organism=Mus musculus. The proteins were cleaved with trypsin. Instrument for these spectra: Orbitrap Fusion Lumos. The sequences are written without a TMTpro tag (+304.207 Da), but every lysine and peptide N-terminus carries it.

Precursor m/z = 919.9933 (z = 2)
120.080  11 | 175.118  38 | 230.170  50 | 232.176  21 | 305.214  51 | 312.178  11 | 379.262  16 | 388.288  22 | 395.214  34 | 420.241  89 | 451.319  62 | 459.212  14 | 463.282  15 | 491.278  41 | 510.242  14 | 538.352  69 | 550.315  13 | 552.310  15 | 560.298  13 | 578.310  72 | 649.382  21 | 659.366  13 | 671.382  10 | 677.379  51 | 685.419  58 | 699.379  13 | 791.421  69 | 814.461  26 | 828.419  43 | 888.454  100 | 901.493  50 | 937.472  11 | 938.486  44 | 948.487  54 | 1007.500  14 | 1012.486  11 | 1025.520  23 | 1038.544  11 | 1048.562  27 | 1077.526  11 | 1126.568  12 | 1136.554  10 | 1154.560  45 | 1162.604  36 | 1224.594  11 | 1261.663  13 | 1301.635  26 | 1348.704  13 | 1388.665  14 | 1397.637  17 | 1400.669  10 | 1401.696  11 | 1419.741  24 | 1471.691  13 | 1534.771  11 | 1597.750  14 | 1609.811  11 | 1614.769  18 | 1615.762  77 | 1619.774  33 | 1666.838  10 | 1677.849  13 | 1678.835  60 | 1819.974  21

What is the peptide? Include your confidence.
DASVNFSEFSK
Assignment confidence: 0.99

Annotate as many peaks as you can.
120.080: imm(F)
305.214: whole tag
420.241: b1
451.319: y1
463.282: a2
491.278: b2
538.352: y2
550.315: a3
560.298: b3-H2O
578.310: b3
649.382: a4
659.366: b4-H2O
677.379: b4
685.419: y3
791.421: b5
814.461: y4
901.493: y5
938.486: b6
1025.520: b7
1048.562: y6
1126.568: a8
1136.554: b8-H2O
1154.560: b8
1162.604: y7
1261.663: y8
1301.635: b9
1348.704: y9
1388.665: b10
1419.741: y10

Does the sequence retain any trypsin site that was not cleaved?
Zero missed sites.

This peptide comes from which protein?
High mobility group protein B1 (Hmgb1, P63158), residues 33 to 43; the same sequence is also encoded elsewhere (other genes: 2).